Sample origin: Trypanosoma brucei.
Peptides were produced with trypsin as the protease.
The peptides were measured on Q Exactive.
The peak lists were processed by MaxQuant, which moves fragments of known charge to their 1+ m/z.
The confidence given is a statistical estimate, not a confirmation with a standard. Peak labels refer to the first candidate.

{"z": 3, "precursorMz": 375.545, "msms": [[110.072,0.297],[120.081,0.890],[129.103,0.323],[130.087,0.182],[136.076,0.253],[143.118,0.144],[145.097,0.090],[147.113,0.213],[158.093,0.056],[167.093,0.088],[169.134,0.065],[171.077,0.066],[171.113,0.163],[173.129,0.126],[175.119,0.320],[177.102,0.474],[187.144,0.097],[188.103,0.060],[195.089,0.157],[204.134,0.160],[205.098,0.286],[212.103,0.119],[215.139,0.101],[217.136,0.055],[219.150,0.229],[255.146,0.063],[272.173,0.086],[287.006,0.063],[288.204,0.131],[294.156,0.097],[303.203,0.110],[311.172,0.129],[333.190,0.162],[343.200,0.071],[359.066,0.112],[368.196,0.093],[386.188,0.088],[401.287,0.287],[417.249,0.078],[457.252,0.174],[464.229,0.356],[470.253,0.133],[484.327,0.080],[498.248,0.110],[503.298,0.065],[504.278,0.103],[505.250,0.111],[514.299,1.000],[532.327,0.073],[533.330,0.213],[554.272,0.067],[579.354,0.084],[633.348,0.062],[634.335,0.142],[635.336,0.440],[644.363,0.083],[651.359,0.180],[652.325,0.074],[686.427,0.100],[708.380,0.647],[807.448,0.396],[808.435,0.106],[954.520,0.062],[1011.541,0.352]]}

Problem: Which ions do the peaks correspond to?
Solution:
m/z 514.299: y5
m/z 120.081: imm. F
m/z 708.380: b7
m/z 177.102: internal GF-CO
m/z 807.448: y8
m/z 1011.541: y10
m/z 129.103: y1-H2O
m/z 110.072: imm. H
m/z 205.098: internal GF
m/z 147.113: y1
m/z 130.087: y1-NH3
m/z 651.359: y6
m/z 171.113: b2
m/z 204.134: y2
m/z 195.089: internal GH
m/z 143.118: a2
m/z 634.335: y6-NH3
m/z 311.172: internal PNV
m/z 212.103: internal PN
m/z 303.203: y3
m/z 294.156: internal VGH
m/z 368.196: internal PNVG
m/z 167.093: internal GH-CO
m/z 417.249: b4
m/z 954.520: y9

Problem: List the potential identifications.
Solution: IGFVGHPNVGK
Confidence in the match: high, 99%

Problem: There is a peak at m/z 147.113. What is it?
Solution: mz=147.113; ion=y1; description=the last residue (K), charge 1+

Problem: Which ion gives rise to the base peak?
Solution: That's y5 at m/z 514.299, in other words the last 5 residues (PNVGK), charge 1+.

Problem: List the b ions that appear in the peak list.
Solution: b2, b4 and b7.